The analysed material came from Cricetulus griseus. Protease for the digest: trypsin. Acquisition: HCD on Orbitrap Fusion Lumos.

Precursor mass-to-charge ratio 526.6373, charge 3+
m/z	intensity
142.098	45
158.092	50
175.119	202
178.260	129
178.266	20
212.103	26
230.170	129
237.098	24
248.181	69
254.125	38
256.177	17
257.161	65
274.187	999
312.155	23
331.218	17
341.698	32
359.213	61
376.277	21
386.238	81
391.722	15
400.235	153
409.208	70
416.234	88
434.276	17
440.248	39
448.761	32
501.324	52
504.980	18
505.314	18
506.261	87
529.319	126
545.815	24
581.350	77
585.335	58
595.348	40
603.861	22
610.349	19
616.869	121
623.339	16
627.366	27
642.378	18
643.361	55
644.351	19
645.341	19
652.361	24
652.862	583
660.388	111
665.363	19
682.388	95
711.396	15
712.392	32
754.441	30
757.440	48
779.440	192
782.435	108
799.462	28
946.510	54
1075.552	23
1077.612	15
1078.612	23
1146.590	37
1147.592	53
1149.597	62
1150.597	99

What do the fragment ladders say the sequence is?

The neutral mass of the precursor (m/z 526.6373, 3+) is 1576.890 Da.

y ions read from the C-terminal end; the starting point is water plus a proton (19.018):
y1 175.119: +156.101 = R
y2 274.187: +99.068 = V
y? 585.335: +311.148 = a gap of unknown composition
y? 682.388: +97.053 = P
y? 779.440: +97.052 = P
Last y -> MH+ (whole peptide): 798.46 = a gap of unknown composition

b series, N-terminal end first, starting from the mass of a proton (1.007):
b1 359.213: +358.206 = E with the terminal +229.16
b2 416.234: +57.021 = G
b3 529.319: +113.085 = L/I
b4 643.361: +114.042 = N
b5 799.462: +156.101 = R

Partial sequence: (tmt)-EGLNRPP<gap 311.148>VR. Each L may be isoleucine.

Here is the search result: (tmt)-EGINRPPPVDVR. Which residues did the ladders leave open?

- PVD: calculated 311.148, observed 311.148
Peptide mass: 1576.889 Da (calculated).

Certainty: 0.99
Fragment matches: 158.092 y1-NH3, 175.119 y1, 230.170 tag ion, 256.177 y2-H2O, 257.161 y2-NH3, 274.187 y2, 312.155 internal PVD, 331.218 a1, 341.698 y6^2, 359.213 b1, 391.722 b5-NH3^2, 400.235 b5^2, 409.208 internal PPVD, 416.234 b2, 440.248 b6-NH3^2, 448.761 b6^2, 501.324 a3, 506.261 internal PPPVD, 529.319 b3, 545.815 b8^2, 585.335 y5, 595.348 b9^2, 610.349 y11^2, 643.361 b4, 644.351 b10-NH3^2, 652.862 b10^2, 665.363 y6-NH3, 682.388 y6, 779.440 y7, 782.435 b5-NH3, 799.462 b5